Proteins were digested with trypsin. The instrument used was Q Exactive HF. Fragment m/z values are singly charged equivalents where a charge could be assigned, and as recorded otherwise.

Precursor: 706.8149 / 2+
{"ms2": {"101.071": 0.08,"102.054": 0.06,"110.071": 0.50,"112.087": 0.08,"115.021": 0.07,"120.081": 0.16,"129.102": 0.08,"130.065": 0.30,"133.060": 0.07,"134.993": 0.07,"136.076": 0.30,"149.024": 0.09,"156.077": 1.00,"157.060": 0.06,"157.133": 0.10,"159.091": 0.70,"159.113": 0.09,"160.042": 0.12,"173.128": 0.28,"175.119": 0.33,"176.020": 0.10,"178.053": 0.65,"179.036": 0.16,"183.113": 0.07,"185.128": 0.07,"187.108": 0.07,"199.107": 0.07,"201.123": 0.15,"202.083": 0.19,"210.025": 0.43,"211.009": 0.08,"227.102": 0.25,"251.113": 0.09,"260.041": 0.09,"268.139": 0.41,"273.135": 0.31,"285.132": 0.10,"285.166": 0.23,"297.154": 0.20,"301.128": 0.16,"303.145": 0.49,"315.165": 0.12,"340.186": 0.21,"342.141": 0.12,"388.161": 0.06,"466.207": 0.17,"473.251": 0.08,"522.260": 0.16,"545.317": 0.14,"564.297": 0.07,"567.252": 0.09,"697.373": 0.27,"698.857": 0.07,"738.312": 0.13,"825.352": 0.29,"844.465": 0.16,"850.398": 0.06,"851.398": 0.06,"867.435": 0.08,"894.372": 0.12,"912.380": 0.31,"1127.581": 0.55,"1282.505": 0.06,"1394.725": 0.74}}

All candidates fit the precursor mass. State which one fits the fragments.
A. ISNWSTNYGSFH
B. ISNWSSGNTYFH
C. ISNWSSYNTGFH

Option B.

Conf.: firm
Annotation: immonium H (110.07), immonium F (120.08), immonium Y (136.08), y1 (156.08), immonium W (159.09), a2 (173.13), b2-H2O (183.11), b2 (201.12), y2-H2O (285.13), b3-H2O (297.15), y2 (303.15), b3 (315.17), SNW internal (388.16), y3 (466.21), y4 (567.25), y6 (738.31), y7 (825.35), y8-H2O (894.37), y8 (912.38), y11-NH3 (1282.51)